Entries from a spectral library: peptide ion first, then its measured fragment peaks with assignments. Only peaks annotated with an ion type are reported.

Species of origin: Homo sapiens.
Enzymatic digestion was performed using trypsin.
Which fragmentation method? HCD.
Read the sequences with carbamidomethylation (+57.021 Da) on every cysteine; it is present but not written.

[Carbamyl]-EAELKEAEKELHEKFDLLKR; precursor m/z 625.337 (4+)
120.080	12	F immonium
145.061	53	a1
173.056	100	b1
173.092	27	internal AE-28
175.119	50	y1
201.087	38	internal AE
242.186	22	internal LK
244.092	33	b2
265.194	14	y4(2+)
267.108	11	internal HE
303.213	20	y2
373.135	19	b3
416.297	33	y3
458.223	11	internal KEAE
460.289	12	y7(2+)
515.804	13	y8-18(2+)
519.301	12	y12(3+)
524.810	11	y8(2+)
529.381	51	y4
585.996	13	y14(3+)
593.340	59	y9(2+)
621.078	24	precursor-17(4+)
621.330	27	precursor-17(4+)+i
629.008	12	y15(3+)
629.346	15	y15(3+)+i
644.407	40	y5
649.882	31	y10(2+)
671.708	53	y16(3+)
705.398	14	y11-18(2+)
709.403	39	y17(3+)
714.405	41	y11(2+)
752.418	19	y18(3+)
776.095	83	y19(3+)
778.452	35	y12(2+)
791.475	77	y6
842.971	11	y13(2+)
878.490	48	y14(2+)
919.571	42	y7
934.002	12	y15-18(2+)
943.012	59	y15(2+)
1007.058	20	y16(2+)
1048.612	31	y8
1185.671	14	y9
How sure: very high